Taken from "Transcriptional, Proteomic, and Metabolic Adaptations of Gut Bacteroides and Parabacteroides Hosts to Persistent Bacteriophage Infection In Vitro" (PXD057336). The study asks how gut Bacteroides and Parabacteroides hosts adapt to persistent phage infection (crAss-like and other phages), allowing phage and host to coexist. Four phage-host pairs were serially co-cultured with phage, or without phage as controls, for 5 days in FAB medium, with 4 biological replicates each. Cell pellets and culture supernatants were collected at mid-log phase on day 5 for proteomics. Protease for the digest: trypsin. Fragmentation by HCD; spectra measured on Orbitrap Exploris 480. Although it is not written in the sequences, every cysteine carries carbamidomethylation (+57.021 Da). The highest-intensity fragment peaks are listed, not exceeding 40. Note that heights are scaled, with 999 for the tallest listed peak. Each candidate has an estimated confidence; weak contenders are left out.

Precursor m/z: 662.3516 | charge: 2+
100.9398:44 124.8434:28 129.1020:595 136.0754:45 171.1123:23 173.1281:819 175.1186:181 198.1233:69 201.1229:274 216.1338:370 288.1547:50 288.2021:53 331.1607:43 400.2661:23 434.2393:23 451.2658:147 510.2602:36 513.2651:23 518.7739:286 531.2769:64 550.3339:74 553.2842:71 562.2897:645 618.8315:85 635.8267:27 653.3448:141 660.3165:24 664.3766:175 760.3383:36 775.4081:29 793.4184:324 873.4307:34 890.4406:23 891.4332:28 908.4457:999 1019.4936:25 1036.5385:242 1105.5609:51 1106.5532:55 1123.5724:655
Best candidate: SLSKDENVYLR
P(correct): 99%
Mass error: +4.2 ppm
Explained intensity: 88%
Bonds covered: 10 of 10
Taxon: Bacteroides intestinalis
Peptide ends: one end was not made by the enzyme
Stretches of unproven order: none
Interpreted peaks:
- 908.4457: y7
- 173.1281: a2
- 1123.5724: y9
- 562.2897: y9^2+
- 216.1338: internal SK
- 793.4184: y6
- 518.7739: y8^2+
- 201.1229: b2
- 1036.5385: y8
- 175.1186: y1
- 664.3766: y5
- 451.2658: y3
- 653.3448: p-18^2+
- 618.8315: y10^2+
- 550.3339: y4
- 553.2842: y9-18^2+
- 198.1233: internal SK-18
- 531.2769: b5
- 1106.5532: y9-17
- 288.2021: y2
- 1105.5609: y9-18
- 288.1547: b3
- 136.0754: immonium Y
- 331.1607: internal SKD
- 510.2602: y8-17^2+
- 873.4307: b8
- 775.4081: y6-18
- 660.3165: b6
- 513.2651: b5-18
- 890.4406: y7-18
- 434.2393: y3-17